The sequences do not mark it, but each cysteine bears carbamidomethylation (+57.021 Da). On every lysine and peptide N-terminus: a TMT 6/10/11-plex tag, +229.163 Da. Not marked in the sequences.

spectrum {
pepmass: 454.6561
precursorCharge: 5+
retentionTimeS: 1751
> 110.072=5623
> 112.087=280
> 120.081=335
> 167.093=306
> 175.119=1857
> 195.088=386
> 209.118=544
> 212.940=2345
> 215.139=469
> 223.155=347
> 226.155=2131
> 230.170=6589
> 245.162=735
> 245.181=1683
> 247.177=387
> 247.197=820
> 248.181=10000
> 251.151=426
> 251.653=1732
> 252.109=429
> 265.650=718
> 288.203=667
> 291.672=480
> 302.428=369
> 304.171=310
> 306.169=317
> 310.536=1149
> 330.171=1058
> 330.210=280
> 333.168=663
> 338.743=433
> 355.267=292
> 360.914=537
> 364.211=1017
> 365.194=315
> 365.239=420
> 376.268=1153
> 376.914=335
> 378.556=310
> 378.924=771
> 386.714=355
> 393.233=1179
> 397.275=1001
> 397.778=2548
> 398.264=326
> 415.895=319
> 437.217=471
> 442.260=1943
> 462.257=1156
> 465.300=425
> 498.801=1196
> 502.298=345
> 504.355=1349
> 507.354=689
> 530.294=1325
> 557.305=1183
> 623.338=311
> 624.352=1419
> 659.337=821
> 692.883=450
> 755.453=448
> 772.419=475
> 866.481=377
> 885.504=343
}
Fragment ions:
| m/z | ion |
|---|---|
| 175.119 | y1 +R |
| 557.305 | y5 |
| 442.260 | y8++ +GLR |
| 498.801 | y9++ +I |
| 378.556 | y10+++ +H |
| 624.352 | y12++ +GG |
| 692.883 | y13++ +H |
| 462.257 | y13+++ |
| 393.233 | b1 +Y |
| 530.294 | b2 +H |
| 265.650 | b2++ |
| 659.337 | b3 +E |
| 330.171 | b3++ |
| 772.419 | b4 +L |
| 386.714 | b4++ |
| 885.504 | b5 +L |
| 866.481 | y8-NH3 |
| 365.239 | a1 |
| 502.298 | a2 |
| 252.109 | internal HGG |
| 365.194 | internal LHGG |
| 110.072 | immonium H |
| 112.087 | immonium R-NH3 |
| 230.170 | whole tag |
Ranking:
  YHELLHGGHIGLRPGVER [near certain]
Formula: C99[13C]4H162N31[15N]O26
Precursor error: -0.1 ppm
Cleavages seen: 11 of 17
Species: Synechococcus elongatus
Precursor neutral mass: 2268.244 Da
Order taken from the database: G11-R13, P14-E17

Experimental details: The material is from Synechococcus elongatus PCC 7942 = FACHB-805. Peptides were generated by digestion with trypsin.